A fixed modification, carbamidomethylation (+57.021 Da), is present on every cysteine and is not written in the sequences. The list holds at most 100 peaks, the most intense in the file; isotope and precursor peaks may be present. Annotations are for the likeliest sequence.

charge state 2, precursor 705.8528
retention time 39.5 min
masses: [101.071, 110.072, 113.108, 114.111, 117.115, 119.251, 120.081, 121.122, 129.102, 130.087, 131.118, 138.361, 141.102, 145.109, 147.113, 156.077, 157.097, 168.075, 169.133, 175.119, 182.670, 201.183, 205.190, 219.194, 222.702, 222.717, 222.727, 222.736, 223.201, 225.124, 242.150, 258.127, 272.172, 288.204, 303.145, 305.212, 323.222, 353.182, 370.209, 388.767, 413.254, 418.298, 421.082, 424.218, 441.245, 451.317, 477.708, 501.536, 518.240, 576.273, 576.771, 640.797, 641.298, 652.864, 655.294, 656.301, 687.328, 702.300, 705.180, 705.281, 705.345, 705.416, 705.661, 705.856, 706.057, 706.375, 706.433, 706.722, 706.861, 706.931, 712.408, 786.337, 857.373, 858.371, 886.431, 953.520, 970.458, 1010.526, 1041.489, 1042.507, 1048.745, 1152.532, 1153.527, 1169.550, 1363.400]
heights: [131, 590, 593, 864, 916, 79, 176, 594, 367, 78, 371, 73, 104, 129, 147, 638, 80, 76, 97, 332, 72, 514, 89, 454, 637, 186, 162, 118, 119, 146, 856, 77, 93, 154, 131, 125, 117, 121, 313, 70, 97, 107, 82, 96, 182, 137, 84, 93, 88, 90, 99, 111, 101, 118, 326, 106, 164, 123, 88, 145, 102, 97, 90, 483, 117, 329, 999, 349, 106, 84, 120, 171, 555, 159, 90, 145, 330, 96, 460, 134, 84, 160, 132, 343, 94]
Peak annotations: y1 156.077, y2 303.145, y4 518.240, y5 655.294, y6 786.337, y7 857.373, y8 970.458, y9 1041.489, y10 1169.550, b2 242.150, b3 370.209, b4 441.245, y10-NH3 1152.532, y10-H2O^2 576.273, y10-NH3^2 576.771, y11-NH3^2 640.797, b2-NH3 225.124, b3-NH3 353.182, b4-NH3 424.218, a4 413.254, prec^2 705.856, Q immonium 101.071, H immonium 110.072, F immonium 120.081, y11-NH3^2 isotope 641.298, y5 isotope 656.301, y7 isotope 858.371, y10-NH3 isotope 1153.527
Best hit: LQQAIAMHSQFH [0.99]
Mods: none
Precursor mass error: +2.6 ppm
Cleavages seen: 9 of 11
Source protein: Vacuolar protein sorting-associated protein 37A (VPS37A, Q8NEZ2)
Position in protein: 383-394
Species: Homo sapiens
Measured neutral mass: 1409.691 Da

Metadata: Sample source (organism): Homo sapiens. The sample: material: kidney tissue; method: LC-MS/MS, Q Exactive HF. Fragmentation used: HCD.